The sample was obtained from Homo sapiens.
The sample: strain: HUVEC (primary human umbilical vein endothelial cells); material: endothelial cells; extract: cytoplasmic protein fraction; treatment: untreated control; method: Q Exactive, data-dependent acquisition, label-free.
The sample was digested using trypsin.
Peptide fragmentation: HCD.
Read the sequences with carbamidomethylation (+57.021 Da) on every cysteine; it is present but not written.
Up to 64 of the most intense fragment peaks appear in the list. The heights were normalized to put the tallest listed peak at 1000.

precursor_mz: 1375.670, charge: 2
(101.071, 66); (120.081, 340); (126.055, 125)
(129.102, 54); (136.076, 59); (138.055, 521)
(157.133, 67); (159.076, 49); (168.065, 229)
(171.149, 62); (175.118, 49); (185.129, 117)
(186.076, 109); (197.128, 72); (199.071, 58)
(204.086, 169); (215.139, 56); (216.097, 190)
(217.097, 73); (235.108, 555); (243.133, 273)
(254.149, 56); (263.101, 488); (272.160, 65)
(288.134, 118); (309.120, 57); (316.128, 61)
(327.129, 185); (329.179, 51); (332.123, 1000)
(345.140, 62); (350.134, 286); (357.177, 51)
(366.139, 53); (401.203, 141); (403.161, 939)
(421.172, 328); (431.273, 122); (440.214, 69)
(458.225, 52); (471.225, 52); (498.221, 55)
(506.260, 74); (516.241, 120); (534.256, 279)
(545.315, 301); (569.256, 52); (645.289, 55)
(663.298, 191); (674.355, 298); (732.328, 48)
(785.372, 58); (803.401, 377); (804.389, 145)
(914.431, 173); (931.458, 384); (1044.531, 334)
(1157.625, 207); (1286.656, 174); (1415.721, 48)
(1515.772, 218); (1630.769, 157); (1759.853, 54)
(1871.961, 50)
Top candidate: DFSALESQLQDTQELLQEENRQK isolated at M+1
Match confidence: 0.85
Chemical formula: C115H185N33O45 | Species: Homo sapiens | Measured neutral mass: 2749.325 Da (M+1 peak)
Fragment annotation:
101.071: imm(Q)
120.081: imm(F)
129.102: y(1)-H2O
157.133: int AL-CO
159.076: int SA
185.129: int AL
215.139: int LE-CO
216.097: int SQ
235.108: a(2)
243.133: int LE
254.149: int SAL-H2O
263.101: b(2)
272.160: int SAL
327.129: int ESQ-H2O
329.179: int SQL
332.123: b(3)-H2O
345.140: int ESQ
350.134: b(3)
357.177: int LQD
401.203: int SALE
403.161: b(4)-H2O
421.172: b(4)
431.273: y(3)
458.225: int LESQ
506.260: a(5)
516.241: b(5)-H2O
534.256: b(5)
545.315: y(4)
645.289: b(6)-H2O
663.298: b(6)
674.355: y(5)
803.401: y(6)
914.431: y(7)-NH3
931.458: y(7)
1044.531: y(8)
1157.625: y(9)
1286.656: y(10)
1515.772: y(12)
1871.961: y(15)